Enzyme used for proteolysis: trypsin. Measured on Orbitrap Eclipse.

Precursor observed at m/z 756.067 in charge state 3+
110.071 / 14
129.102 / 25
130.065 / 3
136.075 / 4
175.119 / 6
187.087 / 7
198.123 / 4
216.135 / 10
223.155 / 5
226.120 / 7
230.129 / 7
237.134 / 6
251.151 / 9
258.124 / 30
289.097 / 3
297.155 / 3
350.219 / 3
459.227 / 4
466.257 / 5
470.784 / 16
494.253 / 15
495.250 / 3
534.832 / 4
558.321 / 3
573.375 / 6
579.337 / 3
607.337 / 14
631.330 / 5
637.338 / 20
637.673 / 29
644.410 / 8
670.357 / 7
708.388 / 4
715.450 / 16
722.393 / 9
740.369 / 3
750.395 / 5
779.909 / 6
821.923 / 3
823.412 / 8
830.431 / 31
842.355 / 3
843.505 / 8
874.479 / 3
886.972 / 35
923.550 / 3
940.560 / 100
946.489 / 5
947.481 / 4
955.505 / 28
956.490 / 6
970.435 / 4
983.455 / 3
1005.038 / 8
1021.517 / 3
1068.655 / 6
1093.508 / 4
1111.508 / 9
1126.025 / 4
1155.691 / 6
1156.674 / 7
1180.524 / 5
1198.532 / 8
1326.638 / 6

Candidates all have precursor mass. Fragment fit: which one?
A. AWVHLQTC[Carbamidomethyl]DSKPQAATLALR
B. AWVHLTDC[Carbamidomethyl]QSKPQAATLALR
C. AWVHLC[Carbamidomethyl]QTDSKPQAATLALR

Final answer: B, AWVHLTDC[Carbamidomethyl]QSKPQAATLALR. Matched b and y ions: 20 for A, 25 for B and 20 for C.

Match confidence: high
Peak labels:
175.12 y1
573.38 y5
644.41 y6
715.45 y7
843.51 y8
940.56 y9
470.78 y9++
1068.66 y10
534.83 y10++
1155.69 y11
722.39 y13++
779.91 y14++
830.43 y15++
886.97 y16++
955.51 y17++
637.34 y17+++
1005.04 y18++
670.36 y18+++
258.12 b2
494.25 b4
607.34 b5
708.39 b6
823.41 b7
983.46 b8
1111.51 b9
1198.53 b10
1326.64 b11
821.92 y15-NH3++
946.49 y17-H2O++
1180.52 b10-H2O
230.13 a2
466.26 a4
750.40 parent-NH3+++
198.12 int. PQ-CO
216.14 int. SK
223.16 int. HL-CO
226.12 int. PQ
237.13 int. VH
251.15 int. HL
289.10 int. C[Carbamidomethyl]Q
297.16 int. PQA
350.22 int. VHL
110.07 imm(H)
637.67 y17+++ 13C